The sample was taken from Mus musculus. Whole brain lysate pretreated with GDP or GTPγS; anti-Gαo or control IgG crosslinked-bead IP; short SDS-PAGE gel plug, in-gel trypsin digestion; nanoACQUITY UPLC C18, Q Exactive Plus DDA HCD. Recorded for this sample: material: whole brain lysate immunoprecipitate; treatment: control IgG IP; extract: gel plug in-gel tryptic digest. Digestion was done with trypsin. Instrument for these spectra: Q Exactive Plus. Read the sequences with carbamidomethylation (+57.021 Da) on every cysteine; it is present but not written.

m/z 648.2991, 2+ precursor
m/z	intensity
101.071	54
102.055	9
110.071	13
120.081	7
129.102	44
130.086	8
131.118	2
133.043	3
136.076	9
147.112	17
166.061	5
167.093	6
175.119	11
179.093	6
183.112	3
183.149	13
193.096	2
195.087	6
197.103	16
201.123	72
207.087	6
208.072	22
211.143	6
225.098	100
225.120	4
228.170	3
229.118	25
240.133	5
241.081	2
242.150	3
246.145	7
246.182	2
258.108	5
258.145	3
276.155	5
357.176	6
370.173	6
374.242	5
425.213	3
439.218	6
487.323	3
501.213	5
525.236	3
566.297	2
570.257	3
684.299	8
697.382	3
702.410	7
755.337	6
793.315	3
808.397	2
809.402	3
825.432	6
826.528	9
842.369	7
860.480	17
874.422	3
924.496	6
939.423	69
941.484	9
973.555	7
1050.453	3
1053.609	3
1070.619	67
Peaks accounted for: 147.112 is y1 +K | 276.155 is y2 +E | 439.218 is y3 +Y | 570.257 is y4 +M | 684.299 is y5 +N | 755.337 is y6 +A | 842.369 is y7 +S | 939.423 is y8 +P | 229.118 is b2 +DL | 357.176 is b3 +Q | 129.102 is y1-H2O | 130.086 is y1-NH3 | 258.145 is y2-H2O | 1050.453 is y9-NH3 | 525.236 is y9-H2O 2+ | 201.123 is a2 | 370.173 is int. PSAN | 501.213 is int. PSANM | 101.071 is imm. Q | 102.055 is imm. E | 136.076 is imm. Y
ID: DLQPSANMYEK
ID confidence: high, 99%
PTMs: none; Molecular formula: C55H86N14O20S; Calculated monoisotopic mass: 1294.5864 Da; Matched intensity: 47%; Backbone bonds with an ion: 9 of 10; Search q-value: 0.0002; Source protein: Microtubule-associated tumor suppressor candidate 2 homolog (Mtus2, Q3UHD3); Position in protein: 673-683; Protein's organism: Mus musculus; Measured neutral mass: 1294.584 Da; Stretches of unproven order: D1-L2